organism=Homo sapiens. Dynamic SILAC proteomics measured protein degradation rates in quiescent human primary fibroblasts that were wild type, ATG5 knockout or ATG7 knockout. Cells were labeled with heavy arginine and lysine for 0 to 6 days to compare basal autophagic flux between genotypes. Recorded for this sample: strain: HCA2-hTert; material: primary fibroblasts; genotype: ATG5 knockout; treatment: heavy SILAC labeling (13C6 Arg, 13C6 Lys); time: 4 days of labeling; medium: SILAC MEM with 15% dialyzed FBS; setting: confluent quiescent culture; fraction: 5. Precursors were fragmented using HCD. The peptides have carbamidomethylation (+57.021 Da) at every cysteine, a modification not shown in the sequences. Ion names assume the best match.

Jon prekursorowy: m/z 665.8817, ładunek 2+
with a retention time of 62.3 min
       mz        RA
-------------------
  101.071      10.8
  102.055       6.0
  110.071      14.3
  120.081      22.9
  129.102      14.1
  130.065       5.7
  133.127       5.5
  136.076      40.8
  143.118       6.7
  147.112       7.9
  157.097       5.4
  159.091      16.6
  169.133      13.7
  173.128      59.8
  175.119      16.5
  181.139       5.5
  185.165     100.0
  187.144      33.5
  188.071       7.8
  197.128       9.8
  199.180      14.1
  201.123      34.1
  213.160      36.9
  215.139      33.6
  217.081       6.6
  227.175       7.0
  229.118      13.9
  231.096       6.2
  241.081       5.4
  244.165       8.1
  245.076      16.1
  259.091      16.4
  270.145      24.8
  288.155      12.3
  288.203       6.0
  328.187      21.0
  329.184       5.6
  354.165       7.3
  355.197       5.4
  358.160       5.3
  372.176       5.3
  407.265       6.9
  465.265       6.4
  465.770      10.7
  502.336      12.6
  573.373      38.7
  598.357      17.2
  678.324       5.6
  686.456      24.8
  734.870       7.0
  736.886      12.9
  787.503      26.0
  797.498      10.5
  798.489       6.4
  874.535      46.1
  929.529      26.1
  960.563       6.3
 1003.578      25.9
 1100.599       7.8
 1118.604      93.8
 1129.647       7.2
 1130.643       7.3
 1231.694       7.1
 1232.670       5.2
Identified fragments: 175.12 y1 +R, 288.20 y2 +L, 502.34 y4 +TI, 573.37 y5 +A, 686.46 y6 +I, 787.50 y7 +T, 874.54 y8 +S, 1003.58 y9 +E, 1118.60 y10 +D, 1231.69 y11 +L, 213.16 b2 +VL, 328.19 b3 +D, 1100.60 y10-H2O, 185.17 a2, 187.14 int TI-CO, 197.13 int TI-H2O, 199.18 int IL-CO, 201.12 int LD-CO, 215.14 int TI, 217.08 int ES, 227.18 int IL, 229.12 int LD, 245.08 int DE, 358.16 int LDE, 102.06 Imm-E
Assignment: VLDESTIATILR [0.99]
Elemental formula: C58H103N15O20; Theoretical neutral mass: 1329.7504 Da; Mass error: -1.2 ppm; Share of listed intensity explained: 58%; Cleavages seen: 10 of 11; Organism: Homo sapiens; Neutral mass: 1329.749 Da; Residues whose order the peaks leave open: T9-I10